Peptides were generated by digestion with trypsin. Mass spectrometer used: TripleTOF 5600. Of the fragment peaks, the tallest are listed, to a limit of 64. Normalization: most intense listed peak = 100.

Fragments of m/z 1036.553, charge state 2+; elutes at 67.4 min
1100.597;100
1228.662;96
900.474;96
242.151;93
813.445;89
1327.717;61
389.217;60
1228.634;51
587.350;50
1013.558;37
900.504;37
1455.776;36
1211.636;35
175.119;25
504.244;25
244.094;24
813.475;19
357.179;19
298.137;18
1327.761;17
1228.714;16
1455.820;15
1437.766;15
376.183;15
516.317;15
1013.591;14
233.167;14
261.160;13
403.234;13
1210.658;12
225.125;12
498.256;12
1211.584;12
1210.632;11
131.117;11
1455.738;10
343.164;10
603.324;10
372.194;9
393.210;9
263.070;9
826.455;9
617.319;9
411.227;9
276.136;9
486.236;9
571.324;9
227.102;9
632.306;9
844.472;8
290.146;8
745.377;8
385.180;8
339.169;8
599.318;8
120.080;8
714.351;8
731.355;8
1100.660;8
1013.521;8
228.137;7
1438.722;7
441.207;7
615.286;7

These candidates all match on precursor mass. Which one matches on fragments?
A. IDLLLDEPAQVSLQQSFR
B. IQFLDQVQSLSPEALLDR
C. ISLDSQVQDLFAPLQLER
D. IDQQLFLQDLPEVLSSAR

B.

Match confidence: fairly confident, 90%
Other possibilities: IQFDLQVQSLSPEALLDR - doubtful, 5%
Fragment annotation (first sequence):
175.119,y1
290.146,y2
403.234,y3
516.317,y4
587.350,y5
813.445,y7
900.474,y8
1013.558,y9
1100.597,y10
1228.662,y11
1327.717,y12
1455.776,y13
242.151,b2
389.217,b3
617.319,b5
745.377,b6
1210.632,y11-H2O
1211.636,y11-NH3
1437.766,y13-H2O
225.125,b2-NH3
372.194,b3-NH3
599.318,b5-H2O
826.455,b7-H2O
227.102,internal PE
244.094,internal DQ
261.160,internal FL
276.136,internal QF
298.137,internal PEA
343.164,internal DQV
357.179,internal LDQ
376.183,internal FLD
504.244,internal QFLD
120.080,Imm-F